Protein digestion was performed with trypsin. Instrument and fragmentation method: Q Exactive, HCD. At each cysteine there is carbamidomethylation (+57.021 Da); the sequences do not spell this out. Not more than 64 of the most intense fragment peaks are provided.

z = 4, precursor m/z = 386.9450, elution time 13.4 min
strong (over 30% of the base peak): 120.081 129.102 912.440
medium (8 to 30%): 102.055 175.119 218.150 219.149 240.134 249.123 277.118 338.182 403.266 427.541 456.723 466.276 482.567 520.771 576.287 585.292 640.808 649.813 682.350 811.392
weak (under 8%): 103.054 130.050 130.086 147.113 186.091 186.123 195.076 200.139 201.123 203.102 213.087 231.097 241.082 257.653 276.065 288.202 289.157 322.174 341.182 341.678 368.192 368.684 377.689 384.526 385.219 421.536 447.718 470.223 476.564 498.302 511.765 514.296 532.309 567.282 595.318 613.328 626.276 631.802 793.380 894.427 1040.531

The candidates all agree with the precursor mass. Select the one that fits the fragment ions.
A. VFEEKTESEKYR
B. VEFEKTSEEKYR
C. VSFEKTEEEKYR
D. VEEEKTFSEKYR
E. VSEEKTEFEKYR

VFEEKTESEKYR, labeled A. Matched b and y ions: 14 for A, 11 for B, 5 for C, 7 for D and 5 for E.

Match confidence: firm, 99%
Interpreted peaks:
120.081	Imm-F
912.440	y7
249.123	internal-FE-CO
682.350	y5
640.808	y10-H2O²⁺
338.182	y2
576.287	y9-H2O²⁺
466.276	y3
811.392	y6
520.771	y8²⁺
585.292	y9²⁺
102.055	Imm-E
482.567	y11³⁺
175.119	y1
649.813	y10²⁺
219.149	a2
277.118	internal-FE
456.723	y7²⁺
341.678	y5²⁺
595.318	y4
894.427	y7-H2O
213.087	internal-TE-H2O
231.097	internal-TE
511.765	y8-H2O²⁺
793.380	y6-H2O
447.718	y7-H2O²⁺
1040.531	y8
203.102	internal-TE-CO
289.157	y4-H2O²⁺